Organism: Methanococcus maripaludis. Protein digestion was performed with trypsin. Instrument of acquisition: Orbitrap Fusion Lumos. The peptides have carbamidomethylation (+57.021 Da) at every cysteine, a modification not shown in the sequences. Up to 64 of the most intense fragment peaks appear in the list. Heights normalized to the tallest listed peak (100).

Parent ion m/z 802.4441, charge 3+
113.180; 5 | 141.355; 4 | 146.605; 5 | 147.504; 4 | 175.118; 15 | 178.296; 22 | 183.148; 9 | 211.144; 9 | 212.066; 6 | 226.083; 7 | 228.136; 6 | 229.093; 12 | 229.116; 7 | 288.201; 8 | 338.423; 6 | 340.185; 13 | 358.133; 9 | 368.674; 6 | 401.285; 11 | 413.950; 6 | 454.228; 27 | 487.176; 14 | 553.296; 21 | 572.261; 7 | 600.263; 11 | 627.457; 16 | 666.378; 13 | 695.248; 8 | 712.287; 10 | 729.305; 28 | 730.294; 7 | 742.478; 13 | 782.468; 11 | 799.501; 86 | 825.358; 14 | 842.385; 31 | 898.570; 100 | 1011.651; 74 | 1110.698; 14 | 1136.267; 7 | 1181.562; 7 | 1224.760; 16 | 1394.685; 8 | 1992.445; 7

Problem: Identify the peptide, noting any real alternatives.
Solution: NNEELEIPIENVIVGDILLIR
Certainty: near certain
Close rivals: none

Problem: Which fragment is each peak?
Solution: 175.118 (y1), 288.201 (y2), 401.285 (y3), 627.457 (y5), 742.478 (y6), 799.501 (y7), 898.570 (y8), 1011.651 (y9), 1224.760 (y11), 782.468 (y14^2), 229.093 (b2), 358.133 (b3), 487.176 (b4), 600.263 (b5), 729.305 (b6), 842.385 (b7), 1181.562 (b10), 1394.685 (b12), 212.066 (b2-17), 825.358 (b7-17), 572.261 (a5), 183.148 (int IP-28), 211.144 (int IP), 229.116 (int DI), 340.185 (int EIP), 454.228 (int PIEN), 553.296 (int PIENV), 666.378 (int PIENVI)

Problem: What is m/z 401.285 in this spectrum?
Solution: m/z 401.285: y3, the last 3 residues (LIR), charge 1+.

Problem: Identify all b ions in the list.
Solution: b2, b3, b4, b5, b6, b7, b10 and b12.